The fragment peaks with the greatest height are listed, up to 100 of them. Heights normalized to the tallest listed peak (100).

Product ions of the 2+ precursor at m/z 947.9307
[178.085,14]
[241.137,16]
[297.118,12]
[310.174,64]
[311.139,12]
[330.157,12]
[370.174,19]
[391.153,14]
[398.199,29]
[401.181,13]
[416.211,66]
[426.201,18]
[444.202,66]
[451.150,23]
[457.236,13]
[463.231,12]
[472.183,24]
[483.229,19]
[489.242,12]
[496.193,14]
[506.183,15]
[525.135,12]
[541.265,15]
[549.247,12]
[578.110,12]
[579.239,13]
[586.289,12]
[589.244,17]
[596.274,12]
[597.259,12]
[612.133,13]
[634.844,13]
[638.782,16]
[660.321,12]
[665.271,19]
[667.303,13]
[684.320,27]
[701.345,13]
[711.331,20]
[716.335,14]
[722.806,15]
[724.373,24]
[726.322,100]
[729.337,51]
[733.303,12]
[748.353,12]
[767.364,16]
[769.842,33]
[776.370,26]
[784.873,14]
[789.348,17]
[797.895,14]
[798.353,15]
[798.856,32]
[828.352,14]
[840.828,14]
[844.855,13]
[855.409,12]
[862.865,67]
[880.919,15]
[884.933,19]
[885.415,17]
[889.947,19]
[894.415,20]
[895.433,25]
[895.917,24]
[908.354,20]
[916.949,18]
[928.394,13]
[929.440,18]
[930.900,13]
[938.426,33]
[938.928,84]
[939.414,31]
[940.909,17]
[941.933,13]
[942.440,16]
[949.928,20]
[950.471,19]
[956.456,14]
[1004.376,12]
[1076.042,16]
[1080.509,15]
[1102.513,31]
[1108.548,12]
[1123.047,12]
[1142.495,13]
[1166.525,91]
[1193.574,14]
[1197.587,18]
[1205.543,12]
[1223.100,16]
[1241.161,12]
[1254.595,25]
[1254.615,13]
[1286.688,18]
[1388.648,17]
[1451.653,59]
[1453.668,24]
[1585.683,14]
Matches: {"GLEGSPSTPTM[Oxidation]NSYFYK": 0.99}
Mods: oxidation on M11 | Calculated mass: 1893.8455 Da | Intensity explained: 40% | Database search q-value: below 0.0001 | Taxon: Mus musculus | Measured neutral mass: 1893.847 Da | Stretches of unproven order: G1-L2, S7-T8, P9-Y14, Y16-K17
Identified fragments:
726.322,y12++
1166.525,y9+
938.928,precursor-H2O++
862.865,y15++
416.211,a5+
444.202,b5+
310.174,y2+
1451.653,y12+
729.337,b8+
769.842,y13++
939.414,precursor-NH3++
1102.513,y9-CH4SO+
711.331,b8-H2O+
426.201,b5-H2O+
789.348,y14-H2O++
541.265,b6+
798.353,y14++
1585.683,b15+
457.236,y3+
701.345,a8+

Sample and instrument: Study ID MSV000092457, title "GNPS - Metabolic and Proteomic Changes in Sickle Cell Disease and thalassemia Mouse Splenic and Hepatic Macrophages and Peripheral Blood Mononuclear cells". Sample source (organism): Mus musculus. The sample: material: spleen macrophages; health: beta-thalassemia; genotype: Hbbth3/+ (heterozygous beta1/beta2 globin deletion). Proteolysis: trypsin. What were the spectra measured on? timsTOF Pro 2.